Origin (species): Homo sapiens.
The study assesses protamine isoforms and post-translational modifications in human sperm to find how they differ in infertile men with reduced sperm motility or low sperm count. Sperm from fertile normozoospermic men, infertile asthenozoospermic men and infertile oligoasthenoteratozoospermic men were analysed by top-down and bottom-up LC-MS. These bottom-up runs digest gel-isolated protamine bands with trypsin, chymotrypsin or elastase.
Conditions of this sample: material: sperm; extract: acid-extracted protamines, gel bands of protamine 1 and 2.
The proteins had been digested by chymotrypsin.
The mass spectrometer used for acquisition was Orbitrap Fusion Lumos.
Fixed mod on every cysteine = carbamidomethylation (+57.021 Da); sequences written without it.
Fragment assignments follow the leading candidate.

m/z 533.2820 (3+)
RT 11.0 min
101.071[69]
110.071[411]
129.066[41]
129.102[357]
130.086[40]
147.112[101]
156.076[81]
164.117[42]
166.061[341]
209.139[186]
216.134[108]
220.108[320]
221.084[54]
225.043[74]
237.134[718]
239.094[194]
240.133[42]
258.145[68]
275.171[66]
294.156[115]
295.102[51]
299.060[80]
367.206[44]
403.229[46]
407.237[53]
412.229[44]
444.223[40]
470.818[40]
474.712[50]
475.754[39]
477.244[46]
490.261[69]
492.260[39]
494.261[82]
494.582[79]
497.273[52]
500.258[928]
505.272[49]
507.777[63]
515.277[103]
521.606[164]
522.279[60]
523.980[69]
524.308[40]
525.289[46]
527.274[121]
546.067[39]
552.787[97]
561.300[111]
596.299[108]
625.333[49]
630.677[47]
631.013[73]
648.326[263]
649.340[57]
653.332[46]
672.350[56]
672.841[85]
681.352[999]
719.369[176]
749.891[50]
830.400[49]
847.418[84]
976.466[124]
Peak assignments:
101.071 → Q immonium
110.071 → H immonium
129.066 → internal GA
129.102 → y1-H2O+
130.086 → y1-NH3+
147.112 → y1+
209.139 → a2+
216.134 → internal SK
237.134 → b2+
258.145 → y2-NH3+
275.171 → y2+
294.156 → b3+
367.206 → b7-H2O++
403.229 → y4+
407.237 → b4+
475.754 → b9++
490.261 → y5+
500.258 → y15+++
527.274 → p-H2O+++
552.787 → y11++
561.300 → y6+
596.299 → y12++
648.326 → y7+
653.332 → b14-H2O++
672.350 → y14-H2O++
672.841 → y14-NH3++
681.352 → y14++
719.369 → y8+
830.400 → y9-NH3+
847.418 → y9+
976.466 → y10+
Best match: VHGLSKEQASASGAQK [99%]
Modifications: none; Molecular formula: C66H112N22O24; Precursor mass error: +1.4 ppm; Matched intensity: 68%; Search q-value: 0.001; From protein: Semenogelin-2 (SEMG2, Q02383); Position in protein: 168-183; Taxon: Homo sapiens; Measured neutral mass: 1596.824 Da; Termini: one end was not made by the enzyme